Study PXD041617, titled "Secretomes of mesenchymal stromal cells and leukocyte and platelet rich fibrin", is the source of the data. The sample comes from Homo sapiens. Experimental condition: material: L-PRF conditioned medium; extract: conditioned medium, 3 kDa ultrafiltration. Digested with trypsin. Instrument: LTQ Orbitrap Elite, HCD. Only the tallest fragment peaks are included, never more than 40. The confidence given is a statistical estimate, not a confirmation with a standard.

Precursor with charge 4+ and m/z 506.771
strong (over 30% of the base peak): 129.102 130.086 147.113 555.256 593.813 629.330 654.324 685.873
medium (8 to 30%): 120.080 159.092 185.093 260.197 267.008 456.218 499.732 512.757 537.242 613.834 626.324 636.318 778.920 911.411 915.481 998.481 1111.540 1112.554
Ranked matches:
1. PPSWSVLAGHSRTVSDSIK (very likely, 90%)
Modifications: none
Chemical formula: C89H142N26O28
Theoretical neutral mass: 2023.0487 Da
Matched intensity: 75%
Bonds covered: 8 of 18
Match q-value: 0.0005
Taxon: Homo sapiens
Measured neutral mass: 2023.055 Da
Peptide ends: one end was not made by the enzyme
Residues the ladder does not order: S3-W4, G9-S17
Explained peaks: [(147.113, "y1"), (260.197, "y2"), (593.813, "y11++"), (629.330, "y12++"), (685.873, "y13++"), (778.920, "y15++"), (915.481, "y17++"), (555.256, "b5"), (654.324, "b6"), (129.102, "y1-H2O"), (130.086, "y1-NH3"), (537.242, "b5-H2O"), (636.318, "b6-H2O"), (185.093, "internal-PS"), (159.092, "W immonium")]